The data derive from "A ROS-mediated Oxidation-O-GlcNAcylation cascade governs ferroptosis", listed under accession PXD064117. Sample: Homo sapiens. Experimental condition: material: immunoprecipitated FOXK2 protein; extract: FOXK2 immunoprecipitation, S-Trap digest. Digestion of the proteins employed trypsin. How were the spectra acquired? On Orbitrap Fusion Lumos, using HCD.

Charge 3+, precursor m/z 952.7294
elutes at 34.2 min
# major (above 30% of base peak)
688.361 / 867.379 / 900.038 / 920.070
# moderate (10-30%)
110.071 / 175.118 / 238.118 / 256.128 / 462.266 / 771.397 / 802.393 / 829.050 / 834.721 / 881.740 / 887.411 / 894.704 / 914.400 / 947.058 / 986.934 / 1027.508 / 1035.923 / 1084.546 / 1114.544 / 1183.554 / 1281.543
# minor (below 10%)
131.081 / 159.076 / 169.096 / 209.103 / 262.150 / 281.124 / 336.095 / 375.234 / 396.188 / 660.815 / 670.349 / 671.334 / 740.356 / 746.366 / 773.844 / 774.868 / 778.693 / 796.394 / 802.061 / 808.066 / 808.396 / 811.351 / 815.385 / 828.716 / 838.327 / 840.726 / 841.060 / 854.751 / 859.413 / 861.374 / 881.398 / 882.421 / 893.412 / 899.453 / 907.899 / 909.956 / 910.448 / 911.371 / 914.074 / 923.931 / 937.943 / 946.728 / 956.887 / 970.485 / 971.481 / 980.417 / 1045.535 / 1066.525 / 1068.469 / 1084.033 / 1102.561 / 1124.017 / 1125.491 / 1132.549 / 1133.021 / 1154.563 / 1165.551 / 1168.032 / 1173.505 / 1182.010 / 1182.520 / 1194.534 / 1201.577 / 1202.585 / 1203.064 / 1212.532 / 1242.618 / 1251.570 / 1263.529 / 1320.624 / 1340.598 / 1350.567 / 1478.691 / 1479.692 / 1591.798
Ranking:
1. SAPAS[Phospho]PNHAGVLSAHS[Phospho]SGAQT[Phospho]PESLSR | fairly high
Chemical formula: C108H177N36O49P3; Calculated mass: 2855.1678 Da; Precursor mass error: -0.5 ppm; Share of listed intensity explained: 57%; Protein: Forkhead box protein K2 (FOXK2, Q01167); Location: 369-395; Residues the ladder does not order: S1-A2, A4-S5, P6-L12, S13-A14, H15-S16, A19-T21, P22-E23
Explained peaks:
imm. H: 110.071
a_2: 131.081
b_2: 159.076
int AP: 169.096
y_1: 175.118
int HA: 209.103
b_3-H2O: 238.118
b_3: 256.128
y_2: 262.150
int PAS[Phospho]: 336.095
y_3: 375.234
b_5-H3PO4: 396.188
y_4: 462.266
y_6-H2O: 670.349
y_6-NH3: 671.334
y_6: 688.361
y_7-H3PO4: 771.397
b_16-H3PO4++: 773.844
b_9-H3PO4: 815.385
y_8-H3PO4: 899.453
y_25+++: 900.038
parent-H3PO4+++: 920.070
parent-H2O+++: 946.728
parent-NH3+++: 947.058
y_9-H3PO4: 970.485
y_9-H3PO4 isotope: 971.481
y_10-H3PO4: 1027.508
b_21-H3PO4++: 1035.923
y_9: 1068.469
b_12-H3PO4: 1084.546
y_11-H3PO4: 1114.544
y_10: 1125.491
y_22-H3PO4++: 1133.021
y_22-NH3++: 1173.505
y_22++: 1182.010
b_12: 1182.520
y_11: 1212.532
b_14-H3PO4: 1242.618
y_12-H3PO4: 1281.543
b_14: 1340.598